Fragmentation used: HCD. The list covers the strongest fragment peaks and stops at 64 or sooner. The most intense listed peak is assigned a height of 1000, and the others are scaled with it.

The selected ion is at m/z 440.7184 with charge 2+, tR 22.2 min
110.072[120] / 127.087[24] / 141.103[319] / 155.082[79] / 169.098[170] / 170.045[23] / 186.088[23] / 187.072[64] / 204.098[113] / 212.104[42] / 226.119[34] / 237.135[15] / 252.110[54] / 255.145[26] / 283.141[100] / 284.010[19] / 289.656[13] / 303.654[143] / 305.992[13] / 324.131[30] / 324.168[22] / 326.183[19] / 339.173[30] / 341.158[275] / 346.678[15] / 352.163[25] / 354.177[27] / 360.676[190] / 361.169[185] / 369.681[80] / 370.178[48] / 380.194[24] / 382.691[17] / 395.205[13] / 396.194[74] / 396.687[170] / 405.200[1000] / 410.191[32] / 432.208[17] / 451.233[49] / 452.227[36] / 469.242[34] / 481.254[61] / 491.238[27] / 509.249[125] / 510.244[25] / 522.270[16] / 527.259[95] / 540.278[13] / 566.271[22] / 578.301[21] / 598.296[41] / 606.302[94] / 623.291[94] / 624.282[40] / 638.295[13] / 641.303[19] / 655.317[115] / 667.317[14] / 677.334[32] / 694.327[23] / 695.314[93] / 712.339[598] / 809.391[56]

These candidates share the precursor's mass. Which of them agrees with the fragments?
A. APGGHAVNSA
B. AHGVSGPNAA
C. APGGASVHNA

Select C (APGGASVHNA).

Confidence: high, 99%
Labelled peaks: 110.072 [imm(H)] | 127.087 [int PG-CO] | 141.103 [a2] | 155.082 [int PG] | 169.098 [b2] | 186.088 [y2-H2O] | 187.072 [y2-NH3] | 204.098 [y2] | 212.104 [int PGG] | 226.119 [b3] | 237.135 [int VH] | 252.110 [int HN] | 255.145 [a4] | 283.141 [b4] | 324.131 [y3-NH3] | 324.168 [int SVH] | 326.183 [a5] | 339.173 [b8²⁺] | 341.158 [y3] | 354.177 [b5] | 395.205 [int ASVH] | 396.194 [b9²⁺] | 396.687 [y9-NH3²⁺] | 405.200 [y9²⁺] | 432.208 [precursor-NH3²⁺] | 469.242 [int PGGASV] | 509.249 [y5-H2O] | 522.270 [b7-H2O] | 527.259 [y5] | 540.278 [b7] | 598.296 [y6] | 638.295 [y7-NH3] | 655.317 [y7] | 677.334 [b8] | 694.327 [y8-H2O] | 695.314 [y8-NH3] | 712.339 [y8] | 809.391 [y9]